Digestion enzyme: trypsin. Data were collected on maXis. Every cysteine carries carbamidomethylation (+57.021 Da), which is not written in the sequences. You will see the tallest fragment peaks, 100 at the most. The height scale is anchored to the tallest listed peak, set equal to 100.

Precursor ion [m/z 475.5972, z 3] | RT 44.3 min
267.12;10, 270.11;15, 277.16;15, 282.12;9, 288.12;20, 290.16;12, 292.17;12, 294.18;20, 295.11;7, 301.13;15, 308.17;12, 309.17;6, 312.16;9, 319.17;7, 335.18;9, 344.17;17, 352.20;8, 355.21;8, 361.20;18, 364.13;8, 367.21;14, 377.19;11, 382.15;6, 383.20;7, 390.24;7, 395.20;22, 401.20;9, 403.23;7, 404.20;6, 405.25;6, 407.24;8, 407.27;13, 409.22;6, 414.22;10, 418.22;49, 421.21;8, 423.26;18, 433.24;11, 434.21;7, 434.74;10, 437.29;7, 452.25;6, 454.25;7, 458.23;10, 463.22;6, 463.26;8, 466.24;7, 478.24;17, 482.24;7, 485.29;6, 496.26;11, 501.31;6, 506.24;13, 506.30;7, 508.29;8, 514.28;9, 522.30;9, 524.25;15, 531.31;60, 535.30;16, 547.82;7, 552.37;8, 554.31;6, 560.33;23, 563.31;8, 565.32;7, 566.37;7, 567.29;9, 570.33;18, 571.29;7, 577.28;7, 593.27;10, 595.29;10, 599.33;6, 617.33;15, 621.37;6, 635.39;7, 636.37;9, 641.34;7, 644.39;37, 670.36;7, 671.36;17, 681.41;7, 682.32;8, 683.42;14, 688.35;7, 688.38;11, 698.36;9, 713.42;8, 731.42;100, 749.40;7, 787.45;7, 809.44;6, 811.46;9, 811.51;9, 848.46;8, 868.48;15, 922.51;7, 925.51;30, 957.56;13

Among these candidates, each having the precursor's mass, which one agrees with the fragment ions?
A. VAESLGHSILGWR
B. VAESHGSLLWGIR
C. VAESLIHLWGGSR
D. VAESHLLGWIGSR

A, which is VAESLGHSILGWR. A count of matched b and y ions gives 10 for A, 4 for B, 4 for C and 3 for D.

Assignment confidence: 0.99
Assigned peaks: int(GHS) 282.12, int(AES) 288.12, int(LGH) 308.17, y2-NH3 344.17, y2 361.20, int(SLGH) 395.20, y3-NH3 401.20, y3 418.22, y7++ 434.74, y8-H2O++ 454.25, y8++ 463.26, y4-NH3 514.28, y4 531.31, y10-H2O++ 554.31, y10++ 563.31, y5 644.39, y6-H2O 713.42, y6 731.42, y7 868.48, y8 925.51